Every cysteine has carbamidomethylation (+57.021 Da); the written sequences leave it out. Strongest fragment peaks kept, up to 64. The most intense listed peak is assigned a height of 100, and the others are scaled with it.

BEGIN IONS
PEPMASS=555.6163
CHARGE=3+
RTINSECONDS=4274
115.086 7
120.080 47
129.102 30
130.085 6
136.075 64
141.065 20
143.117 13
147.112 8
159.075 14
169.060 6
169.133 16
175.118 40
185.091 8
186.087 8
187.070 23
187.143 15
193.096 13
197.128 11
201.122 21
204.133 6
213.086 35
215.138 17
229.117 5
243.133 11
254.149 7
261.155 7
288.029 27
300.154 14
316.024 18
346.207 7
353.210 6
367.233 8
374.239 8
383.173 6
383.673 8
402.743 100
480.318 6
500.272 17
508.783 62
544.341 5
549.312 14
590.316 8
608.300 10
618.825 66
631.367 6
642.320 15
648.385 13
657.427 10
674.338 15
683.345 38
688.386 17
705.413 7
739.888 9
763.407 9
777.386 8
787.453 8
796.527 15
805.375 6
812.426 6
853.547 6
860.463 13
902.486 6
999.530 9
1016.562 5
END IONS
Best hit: no reliable match
Precursor neutral mass: 1663.827 Da

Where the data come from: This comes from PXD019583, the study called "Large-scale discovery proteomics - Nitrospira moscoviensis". Biological source: Nitrospira moscoviensis. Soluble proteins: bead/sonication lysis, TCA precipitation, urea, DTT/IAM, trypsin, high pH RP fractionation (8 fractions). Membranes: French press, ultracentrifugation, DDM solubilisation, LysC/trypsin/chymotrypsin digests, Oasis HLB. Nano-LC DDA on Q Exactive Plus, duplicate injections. Recorded for this sample: run type: fraction series; strain: M-1; genome: NZ_CP011801.1; material: cells; medium: NOB mineral salts medium with nitrite; setting: membrane bioreactor, steady state; extract: soluble protein fraction, high pH reversed-phase fractionated; fraction: high pH fraction 6. Enzymatic digestion was performed using trypsin.